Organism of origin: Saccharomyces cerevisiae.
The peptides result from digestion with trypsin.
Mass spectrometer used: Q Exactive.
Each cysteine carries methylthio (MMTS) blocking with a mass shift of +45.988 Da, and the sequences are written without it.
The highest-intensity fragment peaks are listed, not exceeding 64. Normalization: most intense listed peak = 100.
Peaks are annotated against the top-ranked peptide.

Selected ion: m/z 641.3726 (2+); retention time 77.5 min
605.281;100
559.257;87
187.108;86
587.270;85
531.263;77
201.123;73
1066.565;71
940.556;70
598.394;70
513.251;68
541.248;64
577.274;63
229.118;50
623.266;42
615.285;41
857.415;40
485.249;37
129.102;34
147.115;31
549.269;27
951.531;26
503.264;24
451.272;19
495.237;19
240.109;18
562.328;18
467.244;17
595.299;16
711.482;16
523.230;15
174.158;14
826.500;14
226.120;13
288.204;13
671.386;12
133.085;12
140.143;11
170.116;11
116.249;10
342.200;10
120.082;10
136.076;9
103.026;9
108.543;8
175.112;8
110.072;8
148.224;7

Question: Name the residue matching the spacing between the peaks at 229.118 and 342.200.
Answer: Observed difference: 113.082. Matching residue: leucine or isoleucine (L/I). Residue mass: 113.084.

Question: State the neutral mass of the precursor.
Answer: 1280.731 Da, obtained as 2 × (m/z − 1.00728).

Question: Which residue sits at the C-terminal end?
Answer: K = lysine.

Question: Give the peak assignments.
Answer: 201.123 (a2); 940.556 (y8); 598.394 (y5); 229.118 (b2); 129.102 (y1-H2O); 147.115 (y1); 711.482 (y6); 826.500 (y7); 342.200 (b3)

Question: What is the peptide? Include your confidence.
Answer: DLLNDLPQLIK
Est. probability: 0.99

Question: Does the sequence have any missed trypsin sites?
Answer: None present.

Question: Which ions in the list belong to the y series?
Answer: y1, y5, y6, y7 and y8.

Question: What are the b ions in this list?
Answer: b2 and b3.